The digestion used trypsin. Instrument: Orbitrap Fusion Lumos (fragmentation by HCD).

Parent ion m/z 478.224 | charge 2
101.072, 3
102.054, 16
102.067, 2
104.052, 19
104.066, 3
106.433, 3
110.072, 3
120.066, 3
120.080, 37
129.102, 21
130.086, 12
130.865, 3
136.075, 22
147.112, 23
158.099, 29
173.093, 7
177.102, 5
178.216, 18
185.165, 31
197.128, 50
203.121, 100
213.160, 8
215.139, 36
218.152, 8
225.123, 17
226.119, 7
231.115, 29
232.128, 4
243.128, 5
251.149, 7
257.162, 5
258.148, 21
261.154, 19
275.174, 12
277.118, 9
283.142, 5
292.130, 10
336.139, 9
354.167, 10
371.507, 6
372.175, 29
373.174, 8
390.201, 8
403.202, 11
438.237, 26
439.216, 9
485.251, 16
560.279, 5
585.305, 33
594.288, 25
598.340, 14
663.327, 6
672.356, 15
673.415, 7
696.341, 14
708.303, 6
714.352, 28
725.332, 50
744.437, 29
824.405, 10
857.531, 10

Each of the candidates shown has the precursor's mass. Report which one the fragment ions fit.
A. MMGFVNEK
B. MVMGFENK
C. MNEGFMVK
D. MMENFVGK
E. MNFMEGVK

The peptide is MVMGFENK (B). Matches (b and y ions) = 3 for A, 7 for B, 2 for C, 2 for D and 2 for E.

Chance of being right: 0.99
Assigned peaks: 147.112: y1, 261.154: y2, 390.201: y3, 594.288: y5, 725.332: y6, 824.405: y7, 231.115: b2, 129.102: y1-18, 130.086: y1-17, 373.174: y3-17, 708.303: y6-17, 354.167: y6-18^2, 203.121: a2, 336.139: internal MGF, 102.054: immonium E, 104.052: immonium M, 120.080: immonium F